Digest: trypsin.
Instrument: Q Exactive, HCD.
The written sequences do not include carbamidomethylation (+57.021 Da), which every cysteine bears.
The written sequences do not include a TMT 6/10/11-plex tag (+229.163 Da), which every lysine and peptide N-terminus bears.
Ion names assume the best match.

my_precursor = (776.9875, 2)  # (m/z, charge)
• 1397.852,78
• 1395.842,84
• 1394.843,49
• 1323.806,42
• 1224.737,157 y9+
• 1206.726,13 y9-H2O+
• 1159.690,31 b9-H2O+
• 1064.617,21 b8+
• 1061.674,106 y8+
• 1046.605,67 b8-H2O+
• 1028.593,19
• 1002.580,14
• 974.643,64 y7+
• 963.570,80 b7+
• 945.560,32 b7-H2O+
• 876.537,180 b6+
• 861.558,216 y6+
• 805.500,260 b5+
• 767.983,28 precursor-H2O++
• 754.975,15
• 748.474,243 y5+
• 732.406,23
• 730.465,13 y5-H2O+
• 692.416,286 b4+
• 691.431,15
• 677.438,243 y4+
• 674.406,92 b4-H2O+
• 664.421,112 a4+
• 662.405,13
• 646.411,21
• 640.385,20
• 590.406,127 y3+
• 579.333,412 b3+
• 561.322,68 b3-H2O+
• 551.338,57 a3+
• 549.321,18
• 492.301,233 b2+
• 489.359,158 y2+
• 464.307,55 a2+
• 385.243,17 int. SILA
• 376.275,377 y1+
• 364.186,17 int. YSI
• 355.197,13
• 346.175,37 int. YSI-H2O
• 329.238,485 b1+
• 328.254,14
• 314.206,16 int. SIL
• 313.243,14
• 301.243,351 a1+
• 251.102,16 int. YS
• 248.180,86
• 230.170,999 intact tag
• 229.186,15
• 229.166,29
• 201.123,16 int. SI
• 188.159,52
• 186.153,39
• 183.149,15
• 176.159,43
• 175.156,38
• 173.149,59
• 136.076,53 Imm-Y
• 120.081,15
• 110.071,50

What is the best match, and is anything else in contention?
* VYSILASTLK: near certain, 99%

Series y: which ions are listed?
y1, y2, y3, y4, y5, y6, y7, y8 and y9.

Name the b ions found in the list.
b1, b2, b3, b4, b5, b6, b7 and b8.

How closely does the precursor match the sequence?
-2.4 ppm, based on a calculated m/z of 776.9894.